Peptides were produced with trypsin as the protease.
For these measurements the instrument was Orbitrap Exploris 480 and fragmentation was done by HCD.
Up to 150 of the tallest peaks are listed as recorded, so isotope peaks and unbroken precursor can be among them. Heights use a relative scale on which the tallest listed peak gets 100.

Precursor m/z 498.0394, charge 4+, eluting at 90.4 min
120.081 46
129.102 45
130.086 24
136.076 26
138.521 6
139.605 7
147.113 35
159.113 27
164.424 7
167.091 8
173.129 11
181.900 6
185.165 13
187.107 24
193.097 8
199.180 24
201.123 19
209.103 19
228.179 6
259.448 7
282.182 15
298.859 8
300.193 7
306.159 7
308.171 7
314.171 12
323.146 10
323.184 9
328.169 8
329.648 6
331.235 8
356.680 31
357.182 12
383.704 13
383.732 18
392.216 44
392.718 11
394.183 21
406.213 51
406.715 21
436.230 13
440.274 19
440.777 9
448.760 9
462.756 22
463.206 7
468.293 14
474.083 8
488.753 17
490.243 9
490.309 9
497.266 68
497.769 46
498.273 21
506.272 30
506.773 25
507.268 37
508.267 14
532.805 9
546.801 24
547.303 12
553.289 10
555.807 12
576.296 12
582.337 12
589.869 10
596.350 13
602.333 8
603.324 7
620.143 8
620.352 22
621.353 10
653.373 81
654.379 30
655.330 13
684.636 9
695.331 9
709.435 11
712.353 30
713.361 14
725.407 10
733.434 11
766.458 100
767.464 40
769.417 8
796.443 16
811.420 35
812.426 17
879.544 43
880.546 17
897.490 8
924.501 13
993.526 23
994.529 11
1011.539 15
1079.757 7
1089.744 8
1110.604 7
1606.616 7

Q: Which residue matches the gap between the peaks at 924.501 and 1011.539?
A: Observed difference: 87.038. Matching residue: serine (S). Residue mass: 87.032.

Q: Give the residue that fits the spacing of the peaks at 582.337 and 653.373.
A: Between the peaks lies a gap of 71.036, matching alanine (A), for which the residue mass is 71.037.

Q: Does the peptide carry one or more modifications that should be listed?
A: Nope.

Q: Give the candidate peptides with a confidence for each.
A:
#1 KGHQGFGVLSVILANHAIK - secure, 99%

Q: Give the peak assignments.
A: y1 at 147.113, y3 at 331.235, y4 at 468.293, y5 at 582.337, y6 at 653.373, y7 at 766.458, y7++ at 383.732, y8 at 879.544, y8++ at 440.274, y11++ at 589.869, b3 at 323.184, b6 at 655.330, b6++ at 328.169, b7 at 712.353, b7++ at 356.680, b8 at 811.420, b8++ at 406.213, b9 at 924.501, b9++ at 462.756, b10 at 1011.539, b10++ at 506.272, b11 at 1110.604, b11++ at 555.807, y1-H2O at 129.102, y1-NH3 at 130.086, b3-NH3 at 306.159, b7-NH3 at 695.331, b10-H2O at 993.526, b11-H2O++ at 546.801, internal SV-CO at 159.113, internal LS-CO at 173.129, internal SV at 187.107, internal LS at 201.123, internal HA at 209.103, internal VLS-H2O at 282.182, internal VLS at 300.193, internal GHQ at 323.146, internal ANHA at 394.183, internal LANH at 436.230, immonium F at 120.081, b7++ iso1 at 357.182, b8++ iso1 at 406.715, y8++ iso1 at 440.777, b10++ iso1 at 506.773, b11-H2O++ iso1 at 547.303, y6 iso1 at 654.379, b7 iso1 at 713.361, y7 iso1 at 767.464, b8 iso1 at 812.426, y8 iso1 at 880.546, b10-H2O iso1 at 994.529

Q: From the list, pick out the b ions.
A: b3, b6, b7, b8, b9, b10 and b11.